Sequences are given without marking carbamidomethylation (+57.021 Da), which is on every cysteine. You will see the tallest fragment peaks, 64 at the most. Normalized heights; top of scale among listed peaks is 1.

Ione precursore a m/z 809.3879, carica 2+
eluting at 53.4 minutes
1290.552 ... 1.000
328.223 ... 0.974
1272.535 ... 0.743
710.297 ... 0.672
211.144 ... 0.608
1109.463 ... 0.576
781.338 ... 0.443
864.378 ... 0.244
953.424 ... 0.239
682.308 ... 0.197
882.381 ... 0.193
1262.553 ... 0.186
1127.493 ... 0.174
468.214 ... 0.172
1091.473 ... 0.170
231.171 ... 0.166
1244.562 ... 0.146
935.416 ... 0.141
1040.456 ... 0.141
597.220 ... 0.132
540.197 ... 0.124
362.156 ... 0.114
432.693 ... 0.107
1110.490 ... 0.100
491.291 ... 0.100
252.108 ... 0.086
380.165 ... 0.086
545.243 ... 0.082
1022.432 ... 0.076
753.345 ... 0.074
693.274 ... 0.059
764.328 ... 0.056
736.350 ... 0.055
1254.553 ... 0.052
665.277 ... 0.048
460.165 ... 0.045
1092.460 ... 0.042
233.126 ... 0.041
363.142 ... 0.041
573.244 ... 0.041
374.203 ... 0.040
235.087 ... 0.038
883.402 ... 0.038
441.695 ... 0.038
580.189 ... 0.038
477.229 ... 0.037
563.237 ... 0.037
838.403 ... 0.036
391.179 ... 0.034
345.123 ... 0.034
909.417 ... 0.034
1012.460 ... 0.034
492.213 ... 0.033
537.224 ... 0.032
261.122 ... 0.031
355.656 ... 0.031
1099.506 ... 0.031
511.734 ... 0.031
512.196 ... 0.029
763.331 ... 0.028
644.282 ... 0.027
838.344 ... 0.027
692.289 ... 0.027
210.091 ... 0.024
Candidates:
1. HNQCGIATASSYPLV, probability 99%
Mods: only the fixed ones
Calculated monoisotopic mass: 1616.7617 Da
Precursor mass error: -0.3 ppm
Explained intensity: 86%
Bond coverage: 12 of 14
Protein: Cathepsin L.1 (A0A8C7P5L9)
Location: 323-337
Precursor neutral mass: 1616.761 Da
Residues whose order the peaks leave open: H1-N2, L14-V15
Ions assigned: 211.144 -> internal-PL, 231.171 -> y(2), 235.087 -> b(2)-NH3, 252.108 -> b(2), 261.122 -> internal-YP, 328.223 -> y(3), 362.156 -> b(3)-H2O, 363.142 -> b(3)-NH3, 380.165 -> b(3), 391.179 -> b(7) 2+, 432.693 -> b(8)-H2O 2+, 441.695 -> b(8) 2+, 468.214 -> b(9)-H2O 2+, 491.291 -> y(4), 511.734 -> b(10)-H2O 2+, 540.197 -> b(4), 580.189 -> b(5)-NH3, 597.220 -> b(5), 682.308 -> a(6), 692.289 -> b(6)-H2O, 693.274 -> b(6)-NH3, 710.297 -> b(6), 753.345 -> a(7), 763.331 -> b(7)-H2O, 764.328 -> b(7)-NH3, 781.338 -> b(7), 864.378 -> b(8)-H2O, 882.381 -> b(8), 935.416 -> b(9)-H2O, 953.424 -> b(9), 1012.460 -> a(10), 1022.432 -> b(10)-H2O, 1040.456 -> b(10), 1109.463 -> b(11)-H2O, 1127.493 -> b(11), 1262.553 -> a(12), 1272.535 -> b(12)-H2O, 1290.552 -> b(12)

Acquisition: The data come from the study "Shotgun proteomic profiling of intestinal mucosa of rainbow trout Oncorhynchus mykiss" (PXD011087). Species sampled: Oncorhynchus mykiss. The sample was digested using trypsin. The instrument in this experiment was TripleTOF 5600.